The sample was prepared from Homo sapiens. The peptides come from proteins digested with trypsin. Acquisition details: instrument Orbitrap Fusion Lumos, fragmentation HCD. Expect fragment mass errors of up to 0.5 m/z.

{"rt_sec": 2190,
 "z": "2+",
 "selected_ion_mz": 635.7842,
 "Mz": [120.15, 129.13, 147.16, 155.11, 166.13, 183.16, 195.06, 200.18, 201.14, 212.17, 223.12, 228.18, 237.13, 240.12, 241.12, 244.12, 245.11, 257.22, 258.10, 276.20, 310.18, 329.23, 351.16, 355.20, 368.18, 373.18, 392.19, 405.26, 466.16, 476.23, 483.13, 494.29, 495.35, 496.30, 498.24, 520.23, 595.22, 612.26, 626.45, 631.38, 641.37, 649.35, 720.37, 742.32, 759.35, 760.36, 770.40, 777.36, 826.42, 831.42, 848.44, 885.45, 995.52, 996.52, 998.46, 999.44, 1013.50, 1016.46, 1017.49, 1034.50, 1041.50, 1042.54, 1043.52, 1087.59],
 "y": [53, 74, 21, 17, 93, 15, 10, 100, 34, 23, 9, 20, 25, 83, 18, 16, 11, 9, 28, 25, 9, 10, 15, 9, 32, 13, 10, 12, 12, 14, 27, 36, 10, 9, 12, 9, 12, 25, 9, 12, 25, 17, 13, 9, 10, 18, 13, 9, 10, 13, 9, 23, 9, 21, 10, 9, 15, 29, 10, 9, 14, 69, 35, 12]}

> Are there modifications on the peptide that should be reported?
Negative.

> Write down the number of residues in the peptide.
Residues: 10.

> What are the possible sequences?
EQQDEFKEAF (very high)

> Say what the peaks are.
120.15 imm F; 166.13 y1; 237.13 y2; 240.12 b2-H2O; 258.10 b2; 368.18 b3-H2O; 476.23 y4-H2O; 483.13 b4-H2O; 494.29 y4; 495.35 y4 iso1; 612.26 b5-H2O; 641.37 y5; 759.35 b6-H2O; 760.36 b6-NH3; 770.40 y6; 777.36 b6; 885.45 y7; 995.52 y8-H2O; 1013.50 y8; 1016.46 b8-H2O; 1034.50 b8; 1087.59 b9-H2O

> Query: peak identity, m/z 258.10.
m/z 258.10 = b2; the first 2 residues (EQ), charge 1+.

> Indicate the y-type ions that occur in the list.
y1, y2, y4, y5, y6, y7 and y8.